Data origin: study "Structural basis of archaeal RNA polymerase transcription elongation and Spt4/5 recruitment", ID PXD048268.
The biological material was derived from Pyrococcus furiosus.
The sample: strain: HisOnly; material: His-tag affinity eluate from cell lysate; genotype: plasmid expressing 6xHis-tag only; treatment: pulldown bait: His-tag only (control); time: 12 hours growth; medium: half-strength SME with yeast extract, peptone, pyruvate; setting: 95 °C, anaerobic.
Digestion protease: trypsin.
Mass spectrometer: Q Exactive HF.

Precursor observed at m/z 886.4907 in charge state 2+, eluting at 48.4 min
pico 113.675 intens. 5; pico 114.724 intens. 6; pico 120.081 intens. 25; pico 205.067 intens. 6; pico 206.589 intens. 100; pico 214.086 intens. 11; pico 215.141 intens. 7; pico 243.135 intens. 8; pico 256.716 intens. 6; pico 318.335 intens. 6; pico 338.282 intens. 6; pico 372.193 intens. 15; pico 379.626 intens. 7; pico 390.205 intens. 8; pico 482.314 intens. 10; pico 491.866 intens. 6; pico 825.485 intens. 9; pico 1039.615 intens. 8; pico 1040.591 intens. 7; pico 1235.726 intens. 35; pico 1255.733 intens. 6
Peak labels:
482.314: y4
825.485: y7 +IET
1039.615: y9 +TI
1235.726: y11 +PV
243.135: b2 +EI
390.205: b3 +F
372.193: b3-H2O
215.141: a2
120.081: immonium F
Peptide call: EIFM[Oxidation]PVTIIETPPLR
Match confidence: very likely
Formula: C82H134N18O23S | Monoisotopic mass: 1770.9590 Da | Precursor mass error: +4.4 ppm | Explained intensity: 42% | Bonds covered: 6 of 14 | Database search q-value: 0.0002 | Protein: Large ribosomal subunit protein uL3 (rpl3, Q8TZZ8) | Location: 65-79 | Measured neutral mass: 1770.967 Da